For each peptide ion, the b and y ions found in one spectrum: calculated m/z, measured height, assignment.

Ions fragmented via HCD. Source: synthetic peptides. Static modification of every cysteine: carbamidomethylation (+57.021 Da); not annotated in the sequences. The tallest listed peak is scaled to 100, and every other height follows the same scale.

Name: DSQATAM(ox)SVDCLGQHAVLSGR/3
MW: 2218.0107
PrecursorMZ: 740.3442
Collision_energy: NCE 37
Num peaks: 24
175.119 41 y1
203.066 22 b2
232.140 16 y2
319.172 40 y3
331.125 23 b3
370.214 8 y7²⁺
402.162 18 b4
432.257 62 y4
503.210 5 b5
531.325 40 y5
599.311 31 y11²⁺
602.362 54 y6
656.825 30 y12²⁺
706.359 8 y13²⁺
739.421 67 y7
749.875 21 y14²⁺
823.393 7 y15²⁺
867.480 25 y8
924.501 100 y9
1037.585 23 y10
1197.616 35 y11
1312.643 62 y12
1411.711 7 y13
1498.743 7 y14

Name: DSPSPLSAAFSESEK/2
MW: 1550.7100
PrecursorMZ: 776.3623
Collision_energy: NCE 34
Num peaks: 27
147.113 20 y1
203.066 13 b2
276.155 8 y2
300.119 14 b3
363.187 33 y3
387.151 19 b4
478.222 2 y9²⁺
484.204 3 b5
492.230 14 y4
534.764 1 y10²⁺
579.262 47 y5
583.290 88 y11²⁺
597.288 2 b6
626.806 10 y12²⁺
675.333 17 y13²⁺
684.320 2 b7
718.849 1 y14²⁺
726.330 40 y6
755.357 1 b8
797.368 45 y7
826.394 1 b9
868.405 40 y8
955.437 100 y9
1068.521 26 y10
1165.573 83 y11
1252.606 16 y12
1349.658 3 y13

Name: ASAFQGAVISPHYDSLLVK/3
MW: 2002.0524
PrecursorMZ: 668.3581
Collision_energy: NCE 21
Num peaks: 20
147.113 9 y1
159.076 14 b2
230.114 7 b3
246.181 6 y2
377.182 17 b4
505.241 18 b5
536.295 8 y9²⁺
579.811 20 y10²⁺
633.299 4 b7
636.353 16 y11²⁺
685.888 17 y12²⁺
721.406 14 y13²⁺
749.917 100 y14²⁺
813.946 57 y15²⁺
822.904 5 b16²⁺
845.452 5 b9
879.446 6 b17²⁺
887.480 33 y16²⁺
922.999 22 y17²⁺
1158.615 5 y10

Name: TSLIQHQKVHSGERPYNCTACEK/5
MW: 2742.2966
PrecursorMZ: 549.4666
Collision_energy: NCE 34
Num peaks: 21
147.113 48 y1
189.087 50 b2
276.155 15 y2
436.186 28 y3
507.223 34 y4
570.244 32 y14³⁺
603.267 7 y15³⁺
608.271 22 y5
630.346 11 b11²⁺
645.965 10 y16³⁺
688.651 11 y17³⁺
734.337 100 y18³⁺
742.816 28 y12²⁺
768.302 8 y6
777.024 21 y19³⁺
786.333 85 y13²⁺
814.718 32 y20³⁺
854.862 55 y14²⁺
904.396 37 y15²⁺
968.444 29 y16²⁺
1032.473 21 y17²⁺

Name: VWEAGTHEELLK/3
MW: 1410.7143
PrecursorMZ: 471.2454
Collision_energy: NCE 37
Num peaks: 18
147.113 100 y1
260.197 42 y2
286.155 26 b2
373.281 13 y3
384.716 38 y6²⁺
415.198 2 b3
435.240 9 y7²⁺
463.751 21 y8²⁺
499.269 29 y9²⁺
502.324 19 y4
563.791 8 y10²⁺
631.366 37 y5
656.830 2 y11²⁺
768.425 31 y6
869.473 8 y7
926.494 24 y8
997.531 30 y9
1126.574 10 y10

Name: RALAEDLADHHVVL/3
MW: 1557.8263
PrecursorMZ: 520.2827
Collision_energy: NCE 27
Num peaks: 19
132.102 51 y1
231.170 11 y2
341.230 1 b3
395.714 3 y7²⁺
412.267 2 b4
452.256 4 y8²⁺
509.769 2 y9²⁺
541.309 4 b5
546.775 3 b10²⁺
604.357 2 y5
615.305 52 b11²⁺
656.336 30 b6
664.839 46 b12²⁺
714.373 100 b13²⁺
719.383 3 y6
769.420 5 b7
790.421 5 y7
955.484 2 b9
1092.543 4 b10

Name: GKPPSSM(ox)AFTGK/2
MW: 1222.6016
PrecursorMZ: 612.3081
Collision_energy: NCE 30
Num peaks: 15
147.113 1 y1
186.124 8 b2
204.134 3 y2
283.176 2 b3
305.182 2 y3
452.250 1 y4
471.223 9 y9²⁺
510.745 3 b10²⁺
519.750 100 y10²⁺
670.323 1 y6
757.355 1 y7
844.387 2 y8
941.440 10 y9
1020.482 1 b10
1038.492 12 y10

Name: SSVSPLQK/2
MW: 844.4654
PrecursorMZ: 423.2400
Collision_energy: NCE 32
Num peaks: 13
147.113 22 y1
175.071 39 b2
243.158 11 y4²⁺
274.140 6 b3
275.171 31 y2
286.674 1 y5²⁺
336.208 1 y6²⁺
361.172 1 b4
388.255 13 y3
485.308 87 y4
572.340 100 y5
671.409 43 y6
758.441 10 y7

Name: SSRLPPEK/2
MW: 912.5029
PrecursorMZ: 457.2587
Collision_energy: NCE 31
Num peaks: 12
147.113 75 y1
271.158 98 b5²⁺
276.155 4 y2
319.685 27 b6²⁺
331.172 27 b3
373.208 23 y3
384.206 5 b7²⁺
444.257 56 b4
470.261 28 y4
541.309 21 b5
583.345 4 y5
767.405 100 b7

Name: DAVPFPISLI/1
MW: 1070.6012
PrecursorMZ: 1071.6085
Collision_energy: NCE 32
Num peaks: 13
132.102 2 y1
187.071 12 b2
245.186 4 y2
286.140 14 b3
332.218 15 y3
383.193 12 b4
445.302 2 y4
530.261 3 b5
542.355 100 y5
689.423 11 y6
786.476 22 y7
827.430 1 b8
885.544 2 y8

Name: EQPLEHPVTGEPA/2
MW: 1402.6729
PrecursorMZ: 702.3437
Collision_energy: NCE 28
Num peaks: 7
187.108 100 y2
258.108 16 b2
573.793 10 y11²⁺
670.341 7 y7
734.347 5 b6
1146.579 30 y11
1217.580 37 b11

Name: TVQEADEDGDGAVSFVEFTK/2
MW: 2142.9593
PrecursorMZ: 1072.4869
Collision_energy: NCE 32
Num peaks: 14
147.113 57 y1
201.123 70 b2
248.160 59 y2
329.182 57 b3
395.229 64 y3
524.271 71 y4
529.262 50 b5
770.408 39 y6
857.440 100 y7
956.509 76 y8
1084.567 75 y10
1256.616 100 y12
1371.643 67 y13
1815.792 41 y17

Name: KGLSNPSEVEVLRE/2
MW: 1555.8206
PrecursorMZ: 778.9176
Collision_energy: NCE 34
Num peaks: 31
148.060 3 y1
186.124 8 b2
299.208 17 b3
304.162 7 y2
386.240 16 b4
417.246 7 y3
456.743 1 b9²⁺
500.283 19 b5
516.314 17 y4
521.264 1 b10²⁺
529.280 8 y9²⁺
570.798 1 b11²⁺
586.301 1 y10²⁺
597.336 2 b6
627.340 1 b12²⁺
645.357 12 y5
684.367 1 b7
705.391 5 b13²⁺
744.425 18 y6
813.410 4 b8
873.468 8 y7
912.479 2 b9
960.500 13 y8
1041.521 5 b10
1057.552 100 y9
1140.589 4 b11
1171.595 17 y10
1253.674 1 b12
1258.627 22 y11
1371.711 3 y12
1428.733 9 y13